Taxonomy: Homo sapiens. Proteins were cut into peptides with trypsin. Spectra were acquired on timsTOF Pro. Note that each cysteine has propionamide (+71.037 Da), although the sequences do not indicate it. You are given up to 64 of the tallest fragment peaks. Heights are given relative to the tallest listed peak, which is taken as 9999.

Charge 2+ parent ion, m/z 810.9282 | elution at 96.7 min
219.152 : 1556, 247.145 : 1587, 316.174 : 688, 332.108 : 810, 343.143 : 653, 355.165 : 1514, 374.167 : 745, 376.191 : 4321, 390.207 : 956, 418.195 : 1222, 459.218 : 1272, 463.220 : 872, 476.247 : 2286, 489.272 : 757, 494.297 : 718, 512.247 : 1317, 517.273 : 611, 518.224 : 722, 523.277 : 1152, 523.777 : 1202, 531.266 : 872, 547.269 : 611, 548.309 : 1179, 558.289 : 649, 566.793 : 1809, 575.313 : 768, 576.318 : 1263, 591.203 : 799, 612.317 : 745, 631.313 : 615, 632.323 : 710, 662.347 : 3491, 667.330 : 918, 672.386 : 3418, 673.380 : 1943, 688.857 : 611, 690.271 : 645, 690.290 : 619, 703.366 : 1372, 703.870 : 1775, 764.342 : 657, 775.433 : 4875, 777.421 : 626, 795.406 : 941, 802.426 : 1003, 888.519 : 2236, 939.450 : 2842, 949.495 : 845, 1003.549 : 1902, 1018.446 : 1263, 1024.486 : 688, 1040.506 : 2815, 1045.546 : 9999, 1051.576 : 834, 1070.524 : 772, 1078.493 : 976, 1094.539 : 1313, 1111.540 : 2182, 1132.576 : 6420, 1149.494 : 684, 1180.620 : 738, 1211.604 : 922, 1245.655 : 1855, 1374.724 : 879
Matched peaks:
- 672.386: y5
- 1045.546: y8
- 523.277: y8++
- 1132.576: y9
- 566.793: y9++
- 1245.655: y10
- 1374.724: y11
- 247.145: b2
- 376.191: b3
- 489.272: b4
- 558.289: b5-H2O
- 219.152: a2
- 802.426: parent-NH3++
- 523.777: y8++ 13C
Ranked matches: {"VFEISPFEPWITR": "probable"}
Formula: C79H113N17O20; Calculated monoisotopic mass: 1619.8348 Da; Precursor error: +4.4 ppm; Backbone bonds with an ion: 5 of 12; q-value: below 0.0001; Protein match: NADH dehydrogenase [ubiquinone] 1 alpha subcomplex subunit 9, mitochondrial (NDUFA9, Q16795); Residues: 304-316; Species: Homo sapiens; Order not shown by the fragments: V1-F2, P6-E8, P9-R13
Another precursor seems to contribute: TSYTLTDLEPGAEYIISVTAER, charge 3, m/z 810.41; its peaks: y4 476.247, y5 575.313, y6 662.347, b6 667.330, y7 775.433, y8 888.519, b9 1024.486, y9 1051.576, y10 1180.620